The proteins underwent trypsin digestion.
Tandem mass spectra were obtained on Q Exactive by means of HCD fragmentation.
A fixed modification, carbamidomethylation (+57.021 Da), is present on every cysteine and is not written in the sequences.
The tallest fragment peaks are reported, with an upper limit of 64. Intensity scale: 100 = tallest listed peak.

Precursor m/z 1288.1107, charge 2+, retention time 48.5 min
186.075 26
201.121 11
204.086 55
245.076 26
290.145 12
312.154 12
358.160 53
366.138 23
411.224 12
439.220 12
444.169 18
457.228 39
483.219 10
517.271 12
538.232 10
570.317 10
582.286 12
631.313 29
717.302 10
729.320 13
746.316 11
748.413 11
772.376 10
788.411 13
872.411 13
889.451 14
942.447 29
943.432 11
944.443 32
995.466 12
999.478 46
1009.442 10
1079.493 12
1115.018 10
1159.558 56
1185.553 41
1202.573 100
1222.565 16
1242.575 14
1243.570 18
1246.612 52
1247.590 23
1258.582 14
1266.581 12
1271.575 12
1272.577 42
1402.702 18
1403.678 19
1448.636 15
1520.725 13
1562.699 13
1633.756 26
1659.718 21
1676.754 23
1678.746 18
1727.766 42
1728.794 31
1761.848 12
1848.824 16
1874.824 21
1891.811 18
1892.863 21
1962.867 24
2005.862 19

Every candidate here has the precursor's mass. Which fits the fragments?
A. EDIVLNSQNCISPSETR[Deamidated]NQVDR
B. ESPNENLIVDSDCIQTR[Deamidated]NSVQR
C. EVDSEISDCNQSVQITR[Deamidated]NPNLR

A (EDIVLNSQNCISPSETR[Deamidated]NQVDR).

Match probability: 85%
Peak annotations: 245.08 (b2); 290.15 (y2); 358.16 (b3); 439.22 (b4-H2O); 457.23 (b4); 517.27 (y4); 570.32 (b5); 631.31 (y5); 788.41 (y6); 872.41 (y7-NH3); 889.45 (y7); 995.47 (b9-H2O); 1185.55 (y10-NH3); 1202.57 (y10); 1271.58 (y11-H2O); 1272.58 (y11-NH3); 1402.70 (y12); 1562.70 (y13); 1659.72 (y14-NH3); 1676.75 (y14); 1874.82 (y16-NH3); 2005.86 (y17)